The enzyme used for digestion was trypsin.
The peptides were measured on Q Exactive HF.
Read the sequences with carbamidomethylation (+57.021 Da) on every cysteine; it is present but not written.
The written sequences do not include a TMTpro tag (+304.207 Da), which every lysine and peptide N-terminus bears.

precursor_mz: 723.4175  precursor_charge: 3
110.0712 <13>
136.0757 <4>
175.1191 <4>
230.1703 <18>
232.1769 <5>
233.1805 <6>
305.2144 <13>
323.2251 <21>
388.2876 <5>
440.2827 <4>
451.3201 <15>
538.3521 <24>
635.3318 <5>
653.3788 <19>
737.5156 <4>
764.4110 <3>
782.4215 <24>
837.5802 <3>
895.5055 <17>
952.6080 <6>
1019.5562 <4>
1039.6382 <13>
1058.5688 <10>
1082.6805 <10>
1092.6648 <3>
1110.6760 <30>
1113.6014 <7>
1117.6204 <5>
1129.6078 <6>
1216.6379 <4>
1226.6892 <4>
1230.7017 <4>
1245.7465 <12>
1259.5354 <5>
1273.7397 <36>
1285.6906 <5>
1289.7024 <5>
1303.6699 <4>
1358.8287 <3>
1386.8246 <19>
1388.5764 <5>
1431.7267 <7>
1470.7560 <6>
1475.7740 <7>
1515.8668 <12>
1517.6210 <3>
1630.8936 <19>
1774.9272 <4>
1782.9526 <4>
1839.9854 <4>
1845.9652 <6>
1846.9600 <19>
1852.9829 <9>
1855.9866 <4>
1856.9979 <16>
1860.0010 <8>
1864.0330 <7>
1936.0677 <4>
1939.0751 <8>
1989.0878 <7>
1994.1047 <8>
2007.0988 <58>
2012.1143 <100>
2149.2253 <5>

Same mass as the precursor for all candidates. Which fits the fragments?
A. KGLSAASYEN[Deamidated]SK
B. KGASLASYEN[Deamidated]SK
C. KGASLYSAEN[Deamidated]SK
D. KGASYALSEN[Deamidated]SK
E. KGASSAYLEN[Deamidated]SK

(E)

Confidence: near certain
Assignments: 136.08 Y immonium, 305.21 whole tag, 451.32 y1, 538.35 y2, 653.38 y3, 737.52 b1, 764.41 y4-H2O, 782.42 y4, 837.58 a3, 895.51 y5, 952.61 b4, 1039.64 b5, 1058.57 y6, 1082.68 a6, 1092.66 b6-H2O, 1110.68 b6, 1129.61 y7, 1216.64 y8, 1245.75 a7, 1273.74 b7, 1303.67 y9, 1358.83 a8, 1386.82 b8, 1431.73 y11, 1515.87 b9, 1630.89 b10